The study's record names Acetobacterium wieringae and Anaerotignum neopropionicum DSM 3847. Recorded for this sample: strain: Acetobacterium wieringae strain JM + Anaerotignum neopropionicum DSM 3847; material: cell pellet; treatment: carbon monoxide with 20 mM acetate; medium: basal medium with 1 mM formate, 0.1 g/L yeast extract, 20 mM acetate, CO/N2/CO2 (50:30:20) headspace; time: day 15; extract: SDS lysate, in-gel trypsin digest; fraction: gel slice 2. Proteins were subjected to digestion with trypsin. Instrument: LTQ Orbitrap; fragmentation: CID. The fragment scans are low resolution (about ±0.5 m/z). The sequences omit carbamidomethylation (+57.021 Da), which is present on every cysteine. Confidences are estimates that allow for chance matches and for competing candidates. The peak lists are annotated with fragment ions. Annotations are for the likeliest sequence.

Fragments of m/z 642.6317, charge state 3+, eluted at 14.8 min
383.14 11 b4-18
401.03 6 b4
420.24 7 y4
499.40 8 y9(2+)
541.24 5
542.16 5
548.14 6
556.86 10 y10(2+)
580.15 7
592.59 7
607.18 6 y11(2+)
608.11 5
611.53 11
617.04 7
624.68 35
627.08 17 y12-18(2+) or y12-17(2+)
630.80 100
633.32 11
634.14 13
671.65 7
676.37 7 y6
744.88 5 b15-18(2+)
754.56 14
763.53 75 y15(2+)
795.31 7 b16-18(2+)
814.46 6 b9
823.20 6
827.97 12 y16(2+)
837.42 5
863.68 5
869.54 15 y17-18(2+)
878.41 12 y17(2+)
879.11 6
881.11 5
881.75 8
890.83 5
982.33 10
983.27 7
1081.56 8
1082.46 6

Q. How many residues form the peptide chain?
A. Number of residues: 19.

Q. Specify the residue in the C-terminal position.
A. K, that is, lysine.

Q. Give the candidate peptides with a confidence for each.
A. {"GLTEPSAGTDSSM(ox)QQTTAK": "99%"}

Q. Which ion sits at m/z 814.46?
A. mz=814.46; ion=b9; description=the first 9 residues (GLTEPSAGT), charge 1+